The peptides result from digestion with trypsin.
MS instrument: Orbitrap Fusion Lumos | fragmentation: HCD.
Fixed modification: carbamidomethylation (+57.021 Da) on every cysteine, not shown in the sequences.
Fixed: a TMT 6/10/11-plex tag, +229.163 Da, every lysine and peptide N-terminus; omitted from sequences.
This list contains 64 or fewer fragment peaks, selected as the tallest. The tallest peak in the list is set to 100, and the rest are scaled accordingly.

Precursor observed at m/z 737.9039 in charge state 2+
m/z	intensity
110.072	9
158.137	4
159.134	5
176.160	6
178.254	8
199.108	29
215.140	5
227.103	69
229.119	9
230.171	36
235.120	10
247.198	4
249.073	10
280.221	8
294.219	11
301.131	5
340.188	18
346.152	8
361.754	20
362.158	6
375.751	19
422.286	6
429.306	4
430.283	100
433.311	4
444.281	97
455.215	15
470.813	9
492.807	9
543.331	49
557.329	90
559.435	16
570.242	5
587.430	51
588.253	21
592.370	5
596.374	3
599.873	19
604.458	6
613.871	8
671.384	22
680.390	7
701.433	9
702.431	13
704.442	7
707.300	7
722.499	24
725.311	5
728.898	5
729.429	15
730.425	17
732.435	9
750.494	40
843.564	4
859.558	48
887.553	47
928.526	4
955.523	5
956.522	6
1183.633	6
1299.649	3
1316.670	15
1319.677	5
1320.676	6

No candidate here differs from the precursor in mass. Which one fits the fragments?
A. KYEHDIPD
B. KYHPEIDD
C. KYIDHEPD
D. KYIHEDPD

B (KYHPEIDD).

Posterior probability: 99%
Assigned peaks: 249.073: y2 +DD; 362.158: y3 +I; 588.253: y5 +PE; 725.311: y6 +H; 587.430: b1 +K; 750.494: b2 +Y; 887.553: b3 +H; 492.807: b4^2+ +P; 557.329: b5^2+ +E; 613.871: b6^2+ +I; 671.384: b7^2+ +D; 570.242: y5-H2O; 707.300: y6-H2O; 559.435: a1; 722.499: a2; 859.558: a3; 728.898: p-H2O^2+; 340.188: int. PEI; 455.215: int. PEID; 110.072: imm. H; 230.171: intact tag